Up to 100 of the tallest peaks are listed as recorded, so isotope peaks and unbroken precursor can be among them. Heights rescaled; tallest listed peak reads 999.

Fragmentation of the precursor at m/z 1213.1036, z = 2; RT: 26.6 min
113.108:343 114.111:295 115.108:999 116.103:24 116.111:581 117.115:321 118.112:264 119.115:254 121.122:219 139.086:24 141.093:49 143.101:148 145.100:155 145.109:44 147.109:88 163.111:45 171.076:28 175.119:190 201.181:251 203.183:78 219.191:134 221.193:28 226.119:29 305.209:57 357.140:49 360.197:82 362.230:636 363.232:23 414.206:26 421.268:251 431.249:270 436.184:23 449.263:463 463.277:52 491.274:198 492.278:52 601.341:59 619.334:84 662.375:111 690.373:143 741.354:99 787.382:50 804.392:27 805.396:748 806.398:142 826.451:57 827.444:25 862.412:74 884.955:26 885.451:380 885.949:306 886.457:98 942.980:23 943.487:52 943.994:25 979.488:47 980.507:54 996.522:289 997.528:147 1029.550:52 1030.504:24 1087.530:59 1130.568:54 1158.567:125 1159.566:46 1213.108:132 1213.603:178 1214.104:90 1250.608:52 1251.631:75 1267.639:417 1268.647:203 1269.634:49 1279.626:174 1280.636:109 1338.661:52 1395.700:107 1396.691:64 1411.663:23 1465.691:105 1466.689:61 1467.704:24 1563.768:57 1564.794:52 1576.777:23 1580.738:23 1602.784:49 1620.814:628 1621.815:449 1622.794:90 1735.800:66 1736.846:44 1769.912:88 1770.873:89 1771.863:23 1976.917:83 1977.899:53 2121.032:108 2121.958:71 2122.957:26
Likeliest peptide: [+304.2054]-GGEAEGGRPGDSTLEERTFR, good
Mods: an iTRAQ 8-plex tag on the N-terminus | Elemental formula: C93[13C]7H161N32[15N]O37 | Mass error: -0.4 ppm | Cleavages seen: 5 of 19 | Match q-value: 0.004 | Organism: Homo sapiens | Order not shown by the fragments: G2-A4, E5-G6, R8-F19
Identified fragments:
reporter: 113.108
reporter: 114.111
reporter: 115.108
reporter: 116.103
reporter: 116.111
reporter: 117.115
reporter: 118.112
reporter: 119.115
reporter: 121.122
y1: 175.119
whole tag: 305.209
internal-PGDS: 357.140
b1: 362.230
b1 iso1: 363.232
b4: 619.334
y5-H2O: 690.373
b6-H2O: 787.382
b6: 805.396
b6 iso1: 806.398
b7: 862.412
b11-H2O: 1269.634
y13: 1563.768
y14-H2O: 1602.784
y14: 1620.814
y14 iso1: 1621.815

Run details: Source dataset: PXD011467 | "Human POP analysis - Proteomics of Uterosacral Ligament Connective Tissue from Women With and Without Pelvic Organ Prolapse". The biological material was derived from Homo sapiens. Sample conditions: material: uterosacral ligament connective tissue. The proteins underwent trypsin digestion. Instrument: Q Exactive.